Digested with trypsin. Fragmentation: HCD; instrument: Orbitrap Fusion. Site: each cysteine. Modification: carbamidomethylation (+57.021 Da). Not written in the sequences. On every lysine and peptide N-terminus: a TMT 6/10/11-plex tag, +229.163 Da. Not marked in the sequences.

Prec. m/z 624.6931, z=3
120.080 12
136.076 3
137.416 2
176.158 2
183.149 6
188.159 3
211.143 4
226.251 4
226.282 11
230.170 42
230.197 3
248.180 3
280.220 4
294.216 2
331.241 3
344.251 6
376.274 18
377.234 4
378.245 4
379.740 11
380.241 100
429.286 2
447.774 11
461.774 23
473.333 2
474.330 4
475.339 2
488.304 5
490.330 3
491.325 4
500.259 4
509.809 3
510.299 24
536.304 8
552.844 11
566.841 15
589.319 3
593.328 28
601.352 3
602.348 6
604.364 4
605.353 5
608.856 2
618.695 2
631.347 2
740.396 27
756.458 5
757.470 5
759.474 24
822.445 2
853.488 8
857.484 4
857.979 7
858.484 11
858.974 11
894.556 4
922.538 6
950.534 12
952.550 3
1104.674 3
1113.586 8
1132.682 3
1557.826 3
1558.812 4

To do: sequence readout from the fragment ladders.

Charge 3+ and m/z 624.6931 put the neutral mass of the precursor at 1871.057 Da.

y ladder, read from the C-terminal end, beginning with water plus a proton (19.018):
y1 376.274: +357.256 = K(+229.16)
y2 536.304: +160.030 = C(+57.02)
y3 593.328: +57.024 = G
y4 740.396: +147.068 = F
y5 853.488: +113.092 = L/I
y6 950.534: +97.046 = P
y7 1113.586: +163.052 = Y
Whole peptide (MH+) minus the last y ion: 758.48 = an unresolved gap

b ladder from the N-terminus, baseline proton = 1.007:
b? 759.474: +758.467 = an unresolved gap
b? 922.538: +163.064 = Y
b? 1132.682: +210.144 = a gap, perhaps L/I + P

So far the sequence reads [758.467]YPLFGCK, with masses in place of the unread parts. Read L as L or I.

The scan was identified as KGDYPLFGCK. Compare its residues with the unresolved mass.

[+229.1629]-K[+229.1629]GD accounts for the 758.467 gap (calc. 758.469).
Calculated mass 1871.058 Da; observed 1871.057 Da.

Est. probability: 99%
Fragment ions:
380.241 → b(3)^2
230.170 → cleaved tag
593.328 → y(3)
740.396 → y(4)
759.474 → b(3)
510.299 → b(5)^2
461.774 → b(4)^2
376.274 → y(1)
566.841 → b(6)^2
950.534 → y(6)
120.080 → F immonium
536.304 → y(2)
853.488 → y(5)
1113.586 → y(7)
922.538 → b(4)
183.149 → int PL-CO
211.143 → int PL
136.076 → Y immonium
1132.682 → b(6)
1104.674 → a(6)
294.216 → b(1)^2
618.695 → precursor-H2O^3